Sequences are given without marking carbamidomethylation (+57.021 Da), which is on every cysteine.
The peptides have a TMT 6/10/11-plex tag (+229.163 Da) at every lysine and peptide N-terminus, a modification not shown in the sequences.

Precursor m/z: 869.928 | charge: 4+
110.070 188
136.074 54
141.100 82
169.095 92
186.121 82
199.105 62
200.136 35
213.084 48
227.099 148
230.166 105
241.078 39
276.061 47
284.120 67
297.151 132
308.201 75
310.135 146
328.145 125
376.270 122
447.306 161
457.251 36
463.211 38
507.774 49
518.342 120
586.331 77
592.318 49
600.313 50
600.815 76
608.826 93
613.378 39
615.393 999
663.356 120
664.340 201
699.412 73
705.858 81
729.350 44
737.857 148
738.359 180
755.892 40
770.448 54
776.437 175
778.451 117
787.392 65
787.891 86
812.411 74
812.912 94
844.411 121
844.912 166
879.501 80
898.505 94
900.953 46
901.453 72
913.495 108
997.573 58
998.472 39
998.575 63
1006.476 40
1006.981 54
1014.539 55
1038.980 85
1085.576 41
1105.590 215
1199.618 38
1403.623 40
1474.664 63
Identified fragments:
| m/z | ion |
|---|---|
| 376.270 | y1 |
| 447.306 | y2 |
| 518.342 | y3 |
| 615.393 | y4 |
| 308.201 | y4²⁺ |
| 778.451 | y5 |
| 879.501 | y6 |
| 1105.590 | y8 |
| 592.318 | b3 |
| 663.356 | b4 |
| 776.437 | b5 |
| 913.495 | b6 |
| 457.251 | b6²⁺ |
| 1014.539 | b7 |
| 507.774 | b7²⁺ |
| 1085.576 | b8 |
| 1199.618 | b9 |
| 600.313 | b9²⁺ |
| 664.340 | b10²⁺ |
| 737.857 | b11²⁺ |
| 787.392 | b12²⁺ |
| 844.411 | b13²⁺ |
| 900.953 | b14²⁺ |
| 729.350 | b11-NH3²⁺ |
| 141.100 | int. PA-CO |
| 169.095 | int. PA |
| 199.105 | int. PE-CO |
| 213.084 | int. DP |
| 227.099 | int. PE |
| 276.061 | int. CD |
| 284.120 | int. DPA |
| 297.151 | int. PAQ |
| 310.135 | int. PET-H2O |
| 328.145 | int. PET |
| 110.070 | imm. H |
| 136.074 | imm. Y |
| 230.166 | cleaved tag |
| 738.359 | b11²⁺ M+1 |
| 787.891 | b12²⁺ M+1 |
| 844.912 | b13²⁺ M+1 |
| 901.453 | b14²⁺ M+1 |
Suggested sequence: SFQALHTANQM[Oxidation]VNICDPAQPETYPAAK
Probability: 99%
Also possible: none found
PTMs: oxidation on M11 | Calculated mass: 3475.7270 Da | Matched intensity: 78% | Backbone bonds with an ion: 19 of 26 | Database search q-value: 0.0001 | Organism: Mus musculus | Precursor neutral mass: 3475.683 Da | Residues whose order the peaks leave open: S1-Q3, C15-Q19, P20-E21

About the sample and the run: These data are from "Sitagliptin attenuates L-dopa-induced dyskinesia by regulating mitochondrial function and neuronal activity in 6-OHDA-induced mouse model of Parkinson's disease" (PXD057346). The sample originates from Mus musculus. Recorded for this sample: run type: fraction series; material: striatum; mixed conditions: vehicle + L-dopa and sitagliptin + L-dopa; fraction: fraction 01. The protease used was trypsin. How were the spectra acquired? On Orbitrap Exploris 240, using HCD.